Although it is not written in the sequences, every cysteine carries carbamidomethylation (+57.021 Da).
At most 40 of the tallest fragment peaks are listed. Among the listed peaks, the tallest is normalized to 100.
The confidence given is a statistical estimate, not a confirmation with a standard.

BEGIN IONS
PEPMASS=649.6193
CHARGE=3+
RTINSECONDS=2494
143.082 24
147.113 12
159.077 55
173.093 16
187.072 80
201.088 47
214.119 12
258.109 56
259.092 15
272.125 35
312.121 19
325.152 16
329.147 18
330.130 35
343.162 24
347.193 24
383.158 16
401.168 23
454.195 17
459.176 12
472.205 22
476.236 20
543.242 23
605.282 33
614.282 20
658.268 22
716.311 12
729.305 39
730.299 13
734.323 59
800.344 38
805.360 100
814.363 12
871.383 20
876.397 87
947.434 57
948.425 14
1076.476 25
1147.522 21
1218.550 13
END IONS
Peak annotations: 143.082 int(AA), 147.113 y1, 159.077 a2, 173.093 int(AE-CO), 187.072 b2, 201.088 int(AE), 214.119 int(AAA), 258.109 b3, 259.092 int(EE), 272.125 int(AAE), 312.121 int(AEE-H2O), 329.147 b4, 330.130 int(AEE), 343.162 int(AAAE), 347.193 y3, 401.168 int(AAEE), 459.176 int(AEEE), 476.236 y4, 605.282 y5, 658.268 b7, 716.311 y6-H2O, 729.305 b8, 734.323 y6, 800.344 b9, 805.360 y7, 871.383 b10, 876.397 y8, 947.434 y9, 1076.476 y10, 1147.522 y11, 1218.550 y12
Best hit: DAAAEEAAAAEAAAEEEAEK - 99%
PTMs: none
Mass error: -1.4 ppm
Explained intensity: 87%
Protein: Hyaluronan/mRNA-binding protein domain-containing protein (FUG_LOCUS103866, A0A4E9E6Y0)
Protein positions: 156-175
Observed mass: 1945.836 Da

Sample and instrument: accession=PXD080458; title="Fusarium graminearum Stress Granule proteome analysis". Material from Fusarium graminearum was analysed. The sample: extract: stress granule-enriched fraction. Protease for the digest: trypsin. Instrument of acquisition: Q Exactive.